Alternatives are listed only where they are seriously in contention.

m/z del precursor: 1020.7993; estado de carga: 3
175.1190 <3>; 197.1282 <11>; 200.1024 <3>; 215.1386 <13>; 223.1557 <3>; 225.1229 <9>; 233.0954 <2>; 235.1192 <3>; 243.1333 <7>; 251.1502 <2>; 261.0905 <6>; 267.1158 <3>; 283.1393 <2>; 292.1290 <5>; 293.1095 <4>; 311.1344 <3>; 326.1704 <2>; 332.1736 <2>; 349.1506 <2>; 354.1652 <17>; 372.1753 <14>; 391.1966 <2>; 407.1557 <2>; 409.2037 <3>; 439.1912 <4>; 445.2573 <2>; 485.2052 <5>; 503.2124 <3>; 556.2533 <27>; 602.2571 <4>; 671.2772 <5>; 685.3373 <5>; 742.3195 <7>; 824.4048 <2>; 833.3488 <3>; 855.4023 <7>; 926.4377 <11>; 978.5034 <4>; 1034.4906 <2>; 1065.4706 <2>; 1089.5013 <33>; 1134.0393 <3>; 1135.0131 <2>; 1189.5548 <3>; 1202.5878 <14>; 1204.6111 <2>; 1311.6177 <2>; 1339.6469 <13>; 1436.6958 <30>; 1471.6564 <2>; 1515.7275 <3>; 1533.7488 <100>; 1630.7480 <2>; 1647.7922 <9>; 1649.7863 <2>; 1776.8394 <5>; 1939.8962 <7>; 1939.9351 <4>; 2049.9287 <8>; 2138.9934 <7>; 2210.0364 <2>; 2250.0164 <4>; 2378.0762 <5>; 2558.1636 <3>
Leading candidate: EIEMYQGAAQYENPPHIYALADSMYR
Confidence: 99%
Monoisotopic mass: 3059.3793 Da; Precursor mass error: -1.1 ppm; Explained intensity: 87%; Neutral mass: 3059.376 Da
Peak annotations: 1533.7488 y13; 1089.5013 y9; 1436.6958 y12; 556.2533 y4; 354.1652 b3-H2O; 1202.5878 y10; 372.1753 b3; 215.1386 a2; 1339.6469 y11; 926.4377 y8; 1647.7922 y14; 225.1229 b2-H2O; 2049.9287 y17-H2O; 855.4023 y7; 243.1333 b2; 1939.8962 y16; 742.3195 y6; 2138.9934 y18; 261.0905 int(EM); 1776.8394 y15; 485.2052 b4-H2O; 2378.0762 y21-NH3; 292.1290 int(YQ); 671.2772 y5; 2250.0164 y20-NH3; 1134.0393 y20^2; 200.1024 int(AQ); 2558.1636 y22; 1515.7275 y13-H2O; 833.3488 b7-H2O; 175.1190 y1; 503.2124 b4; 235.1192 int(PH); 1189.5548 y21-NH3^2; 223.1557 int(HI-CO); 251.1502 int(HI); 445.2573 int(PPHI); 407.1557 int(YEN); 1630.7480 y14-NH3; 1034.4906 y17^2; 332.1736 int(PPH); 233.0954 int(EM-CO); 824.4048 y14^2; 2210.0364 y19; 349.1506 int(YQG)

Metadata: Taxon: Cricetulus griseus. The study asks why mutant Chinese hamster ovary cells (CHO-MG) take up less polyamine and resist the polyamine synthesis inhibitor MGBG. Label-free membrane proteomics compared four biological replicates each of wild-type CHO and CHO-MG cells, alongside genome sequencing and knockdown or complementation of ATP13A3. Sample conditions: strain: CHO cells; material: cells; extract: membrane fraction. Proteins were cut into peptides with trypsin. Data acquired on Q Exactive HF. Fragment m/z values are singly charged equivalents where a charge could be assigned, and as recorded otherwise.